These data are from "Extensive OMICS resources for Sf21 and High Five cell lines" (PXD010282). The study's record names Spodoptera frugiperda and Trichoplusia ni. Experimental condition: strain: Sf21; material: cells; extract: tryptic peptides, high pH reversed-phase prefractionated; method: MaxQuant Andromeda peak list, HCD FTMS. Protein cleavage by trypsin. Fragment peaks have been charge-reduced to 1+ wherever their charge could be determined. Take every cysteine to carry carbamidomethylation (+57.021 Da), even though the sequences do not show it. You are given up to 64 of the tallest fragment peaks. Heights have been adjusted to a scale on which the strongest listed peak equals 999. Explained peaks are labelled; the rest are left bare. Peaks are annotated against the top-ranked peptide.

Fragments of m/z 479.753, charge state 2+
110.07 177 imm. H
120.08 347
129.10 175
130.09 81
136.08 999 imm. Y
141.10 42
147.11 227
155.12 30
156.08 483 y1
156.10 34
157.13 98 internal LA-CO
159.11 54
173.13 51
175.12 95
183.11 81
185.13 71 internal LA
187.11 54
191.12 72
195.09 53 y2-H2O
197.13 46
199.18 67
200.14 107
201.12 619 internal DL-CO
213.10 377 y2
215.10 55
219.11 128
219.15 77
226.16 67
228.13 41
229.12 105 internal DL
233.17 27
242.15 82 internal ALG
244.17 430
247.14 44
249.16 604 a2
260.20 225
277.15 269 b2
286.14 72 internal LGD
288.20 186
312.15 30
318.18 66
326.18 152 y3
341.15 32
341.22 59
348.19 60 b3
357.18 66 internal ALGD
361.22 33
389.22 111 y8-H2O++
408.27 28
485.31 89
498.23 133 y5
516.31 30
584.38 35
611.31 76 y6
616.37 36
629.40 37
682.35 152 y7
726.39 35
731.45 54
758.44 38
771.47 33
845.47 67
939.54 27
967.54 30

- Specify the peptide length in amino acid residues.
  It contains 9 residues.

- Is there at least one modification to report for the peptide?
  None.

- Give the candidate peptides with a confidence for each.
  YLALGDLGH, 99%

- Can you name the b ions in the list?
  b2 and b3.